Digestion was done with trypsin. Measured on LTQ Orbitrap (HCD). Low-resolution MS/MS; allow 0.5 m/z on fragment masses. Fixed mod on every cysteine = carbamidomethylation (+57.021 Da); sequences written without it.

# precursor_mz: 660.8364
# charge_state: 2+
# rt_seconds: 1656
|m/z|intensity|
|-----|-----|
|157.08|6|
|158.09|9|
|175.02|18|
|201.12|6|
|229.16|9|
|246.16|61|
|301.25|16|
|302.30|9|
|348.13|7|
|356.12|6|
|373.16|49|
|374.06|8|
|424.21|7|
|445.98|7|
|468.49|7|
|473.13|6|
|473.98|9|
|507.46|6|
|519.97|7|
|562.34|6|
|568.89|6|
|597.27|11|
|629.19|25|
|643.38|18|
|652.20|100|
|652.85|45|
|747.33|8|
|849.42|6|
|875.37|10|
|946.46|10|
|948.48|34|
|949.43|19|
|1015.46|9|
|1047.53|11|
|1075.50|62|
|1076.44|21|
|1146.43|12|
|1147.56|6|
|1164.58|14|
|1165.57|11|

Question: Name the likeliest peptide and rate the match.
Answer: RTDVQFQAEAR (prob. 99%)

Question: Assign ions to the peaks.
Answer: 157.08 y1-H2O+, 158.09 y1-NH3+, 175.02 y1+, 229.16 y2-NH3+, 246.16 y2+, 356.12 b3-NH3+, 373.16 b3+, 374.06 b3+ 13C, 652.20 p-H2O++, 747.33 b6+, 849.42 y7+, 875.37 b7+, 946.46 b8+, 948.48 y8+, 949.43 y8+ 13C, 1047.53 a9+, 1075.50 b9+, 1076.44 b9+ 13C, 1146.43 b10+, 1164.58 y10+, 1165.57 y10+ 13C

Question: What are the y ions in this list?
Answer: y1, y2, y7, y8 and y10.